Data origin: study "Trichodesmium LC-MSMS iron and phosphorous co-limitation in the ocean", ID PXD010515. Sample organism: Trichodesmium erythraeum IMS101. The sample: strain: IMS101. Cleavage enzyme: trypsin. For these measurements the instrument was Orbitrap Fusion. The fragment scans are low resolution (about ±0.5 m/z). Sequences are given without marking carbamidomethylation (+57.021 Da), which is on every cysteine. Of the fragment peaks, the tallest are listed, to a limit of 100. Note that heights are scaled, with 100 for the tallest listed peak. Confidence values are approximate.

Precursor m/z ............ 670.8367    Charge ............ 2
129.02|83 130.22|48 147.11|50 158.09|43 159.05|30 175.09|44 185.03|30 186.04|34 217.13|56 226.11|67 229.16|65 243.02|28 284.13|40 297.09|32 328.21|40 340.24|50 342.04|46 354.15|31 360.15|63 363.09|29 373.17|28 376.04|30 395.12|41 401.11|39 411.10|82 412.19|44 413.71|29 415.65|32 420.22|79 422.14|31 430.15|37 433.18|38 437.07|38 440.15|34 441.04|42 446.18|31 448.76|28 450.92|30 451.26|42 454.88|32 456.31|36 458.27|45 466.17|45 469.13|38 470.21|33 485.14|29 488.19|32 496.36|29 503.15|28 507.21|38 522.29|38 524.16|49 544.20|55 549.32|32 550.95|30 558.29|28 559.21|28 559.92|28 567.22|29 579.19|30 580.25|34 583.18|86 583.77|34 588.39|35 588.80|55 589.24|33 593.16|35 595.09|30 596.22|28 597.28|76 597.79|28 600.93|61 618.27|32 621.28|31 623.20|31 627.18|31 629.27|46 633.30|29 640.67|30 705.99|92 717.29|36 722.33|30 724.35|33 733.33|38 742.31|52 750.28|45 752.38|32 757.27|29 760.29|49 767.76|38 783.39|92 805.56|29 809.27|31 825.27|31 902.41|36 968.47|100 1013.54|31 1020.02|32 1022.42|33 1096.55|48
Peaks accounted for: 147.11 y(1), 420.22 y(3), 583.18 y(4), 783.39 y(6), 968.47 y(8), 1096.55 y(9), 597.28 y(10)++, 373.17 b(3), 558.29 b(5), 217.13 a(2)
Peptide: FPQNAISYCLK (0.99)
Mods: only the fixed ones
Elemental formula: C61H93N15O17S
Theoretical neutral mass: 1339.6595 Da
Mass error: -0.5 ppm
Explained intensity: 16%
Cleavages seen: 7 of 10
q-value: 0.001
From protein: Carbamoyltransferase (Tery_1703, Q114V6)
Position in protein: 41-51
Measured neutral mass: 1339.659 Da
Residues whose order the peaks leave open: N4-A5, I6-S7, C9-L10